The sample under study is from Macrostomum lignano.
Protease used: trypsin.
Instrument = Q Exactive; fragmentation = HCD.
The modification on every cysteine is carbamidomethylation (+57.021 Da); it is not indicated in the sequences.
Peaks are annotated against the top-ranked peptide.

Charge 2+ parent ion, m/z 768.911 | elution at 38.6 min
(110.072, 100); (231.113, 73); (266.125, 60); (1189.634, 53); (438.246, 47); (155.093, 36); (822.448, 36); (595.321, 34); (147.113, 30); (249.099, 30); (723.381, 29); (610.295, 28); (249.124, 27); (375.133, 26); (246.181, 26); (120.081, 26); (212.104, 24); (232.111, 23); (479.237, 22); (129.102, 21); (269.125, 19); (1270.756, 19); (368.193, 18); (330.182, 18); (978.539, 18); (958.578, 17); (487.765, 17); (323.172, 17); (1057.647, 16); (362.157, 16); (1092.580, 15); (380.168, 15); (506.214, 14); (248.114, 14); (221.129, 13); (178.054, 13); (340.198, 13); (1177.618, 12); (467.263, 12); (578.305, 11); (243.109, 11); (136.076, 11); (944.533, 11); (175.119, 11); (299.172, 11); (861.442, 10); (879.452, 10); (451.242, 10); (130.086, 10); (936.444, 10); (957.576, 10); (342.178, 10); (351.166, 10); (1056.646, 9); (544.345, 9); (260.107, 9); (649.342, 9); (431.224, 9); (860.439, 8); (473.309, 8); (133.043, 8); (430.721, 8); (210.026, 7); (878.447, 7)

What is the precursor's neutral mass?
That works out to 1535.807 Da: (m/z − 1.00728) × 2.

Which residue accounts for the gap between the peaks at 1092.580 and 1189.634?
The gap is 97.054, which matches proline (P), residue mass 97.053.

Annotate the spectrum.
147.113 (y1); 438.246 (y4); 610.295 (y6); 723.381 (y7); 822.448 (y8); 978.539 (y10); 1092.580 (y11); 1189.634 (y12); 595.321 (y12^2); 249.124 (b2); 129.102 (y1-H2O); 130.086 (y1-NH3); 231.113 (b2-H2O); 330.182 (b3-H2O); 221.129 (a2); 212.104 (internal-PN); 269.125 (internal-PNG); 368.193 (internal-VPNG); 467.263 (internal-PNGVV); 110.072 (imm H); 120.081 (imm F)

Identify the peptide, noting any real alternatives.
FTVPNGVVLGDGPHK
Est. probability: 0.99

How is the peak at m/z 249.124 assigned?
mz=249.124; ion=b2; description=the first 2 residues (FT), charge 1+

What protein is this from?
Intermediate filament b-like protein (if1, W0GAA8), residues 536 to 550 (shared; other genes: 3).

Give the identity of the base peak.
mz=110.072; ion=imm H; description=the immonium ion of histidine